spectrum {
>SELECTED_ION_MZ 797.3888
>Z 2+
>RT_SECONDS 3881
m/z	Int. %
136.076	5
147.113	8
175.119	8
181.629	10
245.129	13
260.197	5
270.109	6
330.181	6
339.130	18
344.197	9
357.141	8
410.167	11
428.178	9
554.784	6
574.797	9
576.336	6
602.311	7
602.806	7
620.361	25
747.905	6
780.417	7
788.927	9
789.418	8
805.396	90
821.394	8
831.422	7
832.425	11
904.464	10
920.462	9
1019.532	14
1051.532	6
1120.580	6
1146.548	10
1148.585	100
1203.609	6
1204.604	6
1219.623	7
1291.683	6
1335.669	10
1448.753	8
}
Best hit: ESASAPFVPFSGGGQR (probable)
Modifications: none
Mass error: +3.0 ppm
Bonds covered: 6 of 15
Measured neutral mass: 1592.763 Da
Order taken from the database: E1-S4, P9-Q15
Ions assigned:
m/z 175.119: y1
m/z 805.396: y8
m/z 904.464: y9
m/z 1051.532: y10
m/z 1148.585: y11
m/z 574.797: y11²⁺
m/z 1219.623: y12
m/z 270.109: b3-H2O
m/z 357.141: b4-H2O
m/z 428.178: b5-H2O
m/z 245.129: int PF
m/z 344.197: int PFV
Probably co-isolated: FRGPFTDVVTTNLK [z=2] - y1 147.113, y2 260.197, y5 576.336, b7 821.394, b8 920.462, b9 1019.532, b10 1120.580, y12 1291.683, b12 1335.669, b13 1448.753

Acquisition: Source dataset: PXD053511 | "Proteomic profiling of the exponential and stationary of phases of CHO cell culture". Species: Cricetulus griseus. Sample conditions: strain: CHO-K1GS (non-antibody producing); material: cell pellet; medium: CD FortiCHO with 4 mM L-glutamine; treatment: cycloheximide before harvest; dose: 100 µg/ml for 5 min; time: 96 h (exponential phase). Digestion: trypsin. Instrument used: Orbitrap Eclipse. Fragmentation used: HCD.